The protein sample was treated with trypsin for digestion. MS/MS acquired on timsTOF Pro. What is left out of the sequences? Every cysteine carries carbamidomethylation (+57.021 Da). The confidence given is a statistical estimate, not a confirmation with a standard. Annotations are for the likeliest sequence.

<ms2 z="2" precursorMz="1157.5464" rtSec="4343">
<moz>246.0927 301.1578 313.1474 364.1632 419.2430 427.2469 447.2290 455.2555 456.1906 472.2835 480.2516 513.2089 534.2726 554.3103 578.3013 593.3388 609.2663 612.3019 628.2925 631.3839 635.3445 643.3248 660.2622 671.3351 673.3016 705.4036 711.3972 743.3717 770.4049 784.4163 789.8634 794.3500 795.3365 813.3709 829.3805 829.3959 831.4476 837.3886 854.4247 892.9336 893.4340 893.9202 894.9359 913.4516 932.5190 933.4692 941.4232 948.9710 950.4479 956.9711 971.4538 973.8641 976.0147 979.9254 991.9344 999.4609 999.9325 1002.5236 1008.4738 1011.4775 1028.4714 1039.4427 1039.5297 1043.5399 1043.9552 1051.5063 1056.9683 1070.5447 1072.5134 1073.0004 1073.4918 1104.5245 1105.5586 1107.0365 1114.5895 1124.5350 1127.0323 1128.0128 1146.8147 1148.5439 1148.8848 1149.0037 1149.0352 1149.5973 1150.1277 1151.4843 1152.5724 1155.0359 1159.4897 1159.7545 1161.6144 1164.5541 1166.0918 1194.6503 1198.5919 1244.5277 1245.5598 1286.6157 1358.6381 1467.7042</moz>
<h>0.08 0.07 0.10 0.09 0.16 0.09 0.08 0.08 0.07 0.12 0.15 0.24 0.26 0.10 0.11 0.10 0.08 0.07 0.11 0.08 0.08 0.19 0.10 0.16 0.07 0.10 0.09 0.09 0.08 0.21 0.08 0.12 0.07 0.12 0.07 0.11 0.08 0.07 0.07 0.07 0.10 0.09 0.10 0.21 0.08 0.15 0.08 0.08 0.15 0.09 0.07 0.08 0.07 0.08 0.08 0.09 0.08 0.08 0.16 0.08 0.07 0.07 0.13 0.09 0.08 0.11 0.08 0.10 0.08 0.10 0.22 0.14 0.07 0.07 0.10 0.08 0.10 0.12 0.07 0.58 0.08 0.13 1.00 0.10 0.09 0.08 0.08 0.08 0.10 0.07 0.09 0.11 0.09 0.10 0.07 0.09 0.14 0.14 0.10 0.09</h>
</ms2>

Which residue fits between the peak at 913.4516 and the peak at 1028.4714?
The two peaks differ by 115.0198; this matches aspartate (D), residue mass 115.0269.

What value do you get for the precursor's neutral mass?
First m/z − 1.00728, then × 2: 2313.078 Da.

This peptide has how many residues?
It has 20 residues.

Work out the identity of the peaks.
y3 +MIR	419.2430
y4 +D	534.2726
y5 +H	671.3351
y6 +L	784.4163
y7 +E	913.4516
y8 +D	1028.4714
y15++	892.9336
b6	643.3248
b8 +GE	829.3805
b10 +QL	1070.5447
b12 +TD	1286.6157
y12-H2O	1467.7042
y16-NH3++	941.4232
b5-NH3	513.2089
precursor-H2O++	1148.5439
precursor-NH3++	1149.0352
y15++ iso1	893.4340

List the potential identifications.
AVMNNLGEQLTDDELHDMIR, 99%